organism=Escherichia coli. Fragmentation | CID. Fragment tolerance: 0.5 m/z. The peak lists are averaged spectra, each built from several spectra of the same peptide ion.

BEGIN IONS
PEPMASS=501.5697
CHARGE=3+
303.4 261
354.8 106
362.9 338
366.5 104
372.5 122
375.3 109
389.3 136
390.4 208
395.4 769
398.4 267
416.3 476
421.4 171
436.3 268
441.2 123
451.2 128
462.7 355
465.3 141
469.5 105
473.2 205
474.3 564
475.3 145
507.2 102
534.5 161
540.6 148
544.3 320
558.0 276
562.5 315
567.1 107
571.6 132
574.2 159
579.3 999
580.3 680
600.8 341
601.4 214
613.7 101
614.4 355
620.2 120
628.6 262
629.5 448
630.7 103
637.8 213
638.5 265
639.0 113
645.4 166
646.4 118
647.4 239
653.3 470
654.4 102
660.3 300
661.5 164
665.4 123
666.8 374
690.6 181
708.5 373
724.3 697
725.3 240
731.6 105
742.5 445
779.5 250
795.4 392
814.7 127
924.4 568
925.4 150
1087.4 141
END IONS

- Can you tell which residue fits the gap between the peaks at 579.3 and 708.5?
  The two peaks differ by 129.2; this matches glutamate (E), residue mass 129.0.

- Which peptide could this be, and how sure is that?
  AM(+15.99)GVDYAAEYLQR
Est. probability: 99%
Not ruled out: -

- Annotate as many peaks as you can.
  416.3 is y3, 579.3 is y4, 708.5 is y5, 354.8 is y5 2+, 779.5 is y6, 390.4 is y6 2+, 507.2 is y8 2+, 614.4 is y10 2+, 375.3 is b4, 653.3 is b6, 724.3 is b7, 362.9 is b7 2+, 795.4 is b8, 398.4 is b8 2+, 924.4 is b9, 462.7 is b9 2+, 1087.4 is b10, 544.3 is b10 2+, 600.8 is b11 2+, 389.3 is b8-H2O 2+, 654.4 is b6 13C, 725.3 is b7 13C, 925.4 is b9 13C

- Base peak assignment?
  The annotation at m/z 579.3 is y4, which stands for the last 4 residues (YLQR), charge 1+.

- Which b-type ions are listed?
  b4, b6, b7, b8, b9, b10 and b11.

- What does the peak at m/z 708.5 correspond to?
  The peak at m/z 708.5 is y5: the last 5 residues (EYLQR), charge 1+.

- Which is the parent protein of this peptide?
  Penicillin-binding protein 1A (mrcA, P02918), residues 535 to 547.